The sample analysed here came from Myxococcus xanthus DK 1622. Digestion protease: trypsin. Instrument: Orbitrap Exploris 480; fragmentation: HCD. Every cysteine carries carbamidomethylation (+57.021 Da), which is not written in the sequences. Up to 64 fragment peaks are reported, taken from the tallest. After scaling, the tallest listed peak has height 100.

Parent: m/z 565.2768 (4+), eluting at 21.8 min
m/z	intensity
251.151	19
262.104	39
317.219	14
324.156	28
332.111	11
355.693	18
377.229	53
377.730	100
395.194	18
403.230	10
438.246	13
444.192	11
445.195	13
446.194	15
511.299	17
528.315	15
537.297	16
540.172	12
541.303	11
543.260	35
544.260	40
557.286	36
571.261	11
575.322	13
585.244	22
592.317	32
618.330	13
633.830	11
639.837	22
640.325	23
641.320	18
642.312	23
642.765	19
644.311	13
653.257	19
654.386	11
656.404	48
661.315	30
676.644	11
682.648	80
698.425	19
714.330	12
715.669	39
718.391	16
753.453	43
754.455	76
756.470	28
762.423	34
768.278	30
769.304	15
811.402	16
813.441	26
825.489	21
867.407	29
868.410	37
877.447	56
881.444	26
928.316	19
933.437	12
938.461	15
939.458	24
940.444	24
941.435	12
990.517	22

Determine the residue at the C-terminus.
Lysine (K)

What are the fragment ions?
y3 +GLK 317.22 | y6 +GAM(ox) 592.32 | y8 +GI 762.42 | y9 +D 877.45 | y10 +I 990.52 | y12++ +CK 639.84 | y15++ +DID 811.40 | y18+++ +GDH 644.31 | y19+++ +D 682.65 | y20+++ +V 715.67 | y6-CH4SO 528.32 | y8-CH4SO 698.43

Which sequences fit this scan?
1. LVDGDHDIDCKIDGIGAM(ox)GLK (confident)

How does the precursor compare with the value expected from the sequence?
The error is +2.8 ppm, given a calculated m/z of 565.2752.

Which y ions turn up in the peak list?
y3, y6, y8, y9, y10, y12, y15, y18, y19 and y20.

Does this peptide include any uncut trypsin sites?
missed=1; after K11.

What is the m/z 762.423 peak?
m/z 762.423 is labelled y8, which refers to the last 8 residues (GIGAMGLK), charge 1+.